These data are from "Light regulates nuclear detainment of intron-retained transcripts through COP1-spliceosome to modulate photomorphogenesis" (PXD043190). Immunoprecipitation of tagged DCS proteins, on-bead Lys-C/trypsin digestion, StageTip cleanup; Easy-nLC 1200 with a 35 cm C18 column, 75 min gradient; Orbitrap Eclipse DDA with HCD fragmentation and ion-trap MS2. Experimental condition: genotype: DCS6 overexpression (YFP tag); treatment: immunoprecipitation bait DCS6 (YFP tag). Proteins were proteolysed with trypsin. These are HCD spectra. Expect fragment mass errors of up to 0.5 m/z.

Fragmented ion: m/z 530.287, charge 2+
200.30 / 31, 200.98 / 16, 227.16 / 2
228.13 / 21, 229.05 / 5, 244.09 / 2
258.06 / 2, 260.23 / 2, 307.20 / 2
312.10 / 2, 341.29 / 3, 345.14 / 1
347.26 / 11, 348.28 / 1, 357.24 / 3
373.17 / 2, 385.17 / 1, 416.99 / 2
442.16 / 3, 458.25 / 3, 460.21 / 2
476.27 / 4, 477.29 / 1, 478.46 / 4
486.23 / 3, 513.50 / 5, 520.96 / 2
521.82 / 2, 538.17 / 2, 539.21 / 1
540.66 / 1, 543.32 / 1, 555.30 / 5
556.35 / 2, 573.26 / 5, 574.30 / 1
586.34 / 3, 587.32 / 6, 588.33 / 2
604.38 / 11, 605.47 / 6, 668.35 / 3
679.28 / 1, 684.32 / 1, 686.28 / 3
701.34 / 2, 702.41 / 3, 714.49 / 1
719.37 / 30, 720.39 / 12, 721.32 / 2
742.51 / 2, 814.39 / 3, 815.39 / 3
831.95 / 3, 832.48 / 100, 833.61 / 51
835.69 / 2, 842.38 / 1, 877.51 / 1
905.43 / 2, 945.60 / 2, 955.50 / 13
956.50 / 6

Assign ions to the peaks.
200.30: a2
228.13: b2
260.23: y2
341.29: b3
347.26: y3
458.25: y4-H2O
476.27: y4
477.29: y4 M+1
586.34: y5-H2O
587.32: y5-NH3
588.33: y5-NH3 M+1
604.38: y5
701.34: y6-H2O
702.41: y6-NH3
719.37: y6
720.39: y6 M+1
814.39: y7-H2O
832.48: y7
833.61: y7 M+1

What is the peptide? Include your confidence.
{"NILDQESLK": "near certain"}

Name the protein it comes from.
ATPase GET3A (GET3A, Q949M9), residues 12 to 20; it is shared, with other genes numbering 2.

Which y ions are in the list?
y2, y3, y4, y5, y6 and y7.

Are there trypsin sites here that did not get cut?
No missed cleavages.